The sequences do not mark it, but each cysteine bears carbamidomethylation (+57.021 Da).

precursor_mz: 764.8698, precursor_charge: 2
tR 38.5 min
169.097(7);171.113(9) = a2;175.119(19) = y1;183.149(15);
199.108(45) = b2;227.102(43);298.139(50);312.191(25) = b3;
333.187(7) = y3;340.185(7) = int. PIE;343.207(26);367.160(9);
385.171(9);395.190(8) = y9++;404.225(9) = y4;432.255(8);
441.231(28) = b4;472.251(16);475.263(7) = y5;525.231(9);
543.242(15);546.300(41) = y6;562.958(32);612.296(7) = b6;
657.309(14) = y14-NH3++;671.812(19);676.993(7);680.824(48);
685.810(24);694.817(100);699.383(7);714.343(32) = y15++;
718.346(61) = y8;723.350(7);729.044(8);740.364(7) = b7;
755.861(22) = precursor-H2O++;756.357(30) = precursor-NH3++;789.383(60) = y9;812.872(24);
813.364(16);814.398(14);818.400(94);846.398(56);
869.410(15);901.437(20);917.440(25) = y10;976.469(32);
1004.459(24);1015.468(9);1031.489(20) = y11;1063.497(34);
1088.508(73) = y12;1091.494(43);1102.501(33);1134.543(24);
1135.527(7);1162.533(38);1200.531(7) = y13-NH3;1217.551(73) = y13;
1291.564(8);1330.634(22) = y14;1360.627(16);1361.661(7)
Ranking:
#1 TPIEGNQAGDAAASAR | 99%
Modifications: none
Monoisotopic mass: 1527.7277 Da
Precursor error: -1.8 ppm
Explained intensity: 40%
Backbone bonds with an ion: 13 of 15

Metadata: The sample under study is from Homo sapiens. Recorded for this sample: strain: NB4; material: cells; medium: RPMI-1640; method: label-free nanoLC-MS/MS, Q Exactive, Top10 HCD. Fragmentation: HCD.